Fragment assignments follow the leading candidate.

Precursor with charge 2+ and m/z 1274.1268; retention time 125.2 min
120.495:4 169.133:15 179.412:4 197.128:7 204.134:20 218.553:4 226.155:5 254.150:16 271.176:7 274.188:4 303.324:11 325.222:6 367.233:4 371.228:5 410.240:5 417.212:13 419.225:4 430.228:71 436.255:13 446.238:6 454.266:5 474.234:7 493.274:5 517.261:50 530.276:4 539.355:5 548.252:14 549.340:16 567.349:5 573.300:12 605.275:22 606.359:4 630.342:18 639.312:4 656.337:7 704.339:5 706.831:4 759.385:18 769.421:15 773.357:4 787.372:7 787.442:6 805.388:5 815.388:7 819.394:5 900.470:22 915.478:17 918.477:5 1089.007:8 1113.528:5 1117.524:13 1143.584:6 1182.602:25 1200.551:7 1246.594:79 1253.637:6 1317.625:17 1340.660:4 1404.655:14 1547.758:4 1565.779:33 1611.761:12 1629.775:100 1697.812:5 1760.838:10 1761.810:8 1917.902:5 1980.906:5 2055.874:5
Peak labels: 204.134 -> y2, 430.228 -> y4, 517.261 -> y5, 630.342 -> y6, 759.385 -> y7, 915.478 -> y9, 1246.594 -> y12, 1317.625 -> y13, 1404.655 -> y14, 1629.775 -> y16, 815.388 -> y16^2, 1980.906 -> y19, 1089.007 -> y21^2, 1117.524 -> y22^2, 371.228 -> b4, 567.349 -> b6, 787.442 -> b8, 918.477 -> b9, 1143.584 -> b11, 1917.902 -> b19, 1182.602 -> y12-CH4SO, 1253.637 -> y13-CH4SO, 1340.660 -> y14-CH4SO, 1565.779 -> y16-CH4SO, 1611.761 -> y16-H2O, 197.128 -> b2-H2O, 549.340 -> b6-H2O, 606.359 -> b7-H2O, 769.421 -> b8-H2O, 900.470 -> b9-H2O, 539.355 -> a6, 254.150 -> internal-VGP, 417.212 -> internal-PVGY, 548.252 -> internal-PVGYM
Putative peptide: ITVGPVGYMPQSAPSM[Oxidation]GVELSPEGK (secure)
PTMs: oxidation on M16
Formula: C111H179N27O37S2
Explained intensity: 74%
Cleavages seen: 14 of 24
Precursor neutral mass: 2546.239 Da

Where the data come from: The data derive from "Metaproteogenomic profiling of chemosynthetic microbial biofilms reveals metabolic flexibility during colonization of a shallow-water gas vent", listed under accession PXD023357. Sample conditions: organism: microbial mat metagenome (Epsilon- and Gammaproteobacteria); material: filamentous microbial biofilm; setting: shallow-water marine gas vent, about 3 m depth; extract: total protein, Laemmli buffer and urea, in-gel trypsin digest; method: label-free nanoLC-MS/MS, C18, Q Exactive HF, data-dependent acquisition. The digesting enzyme was trypsin.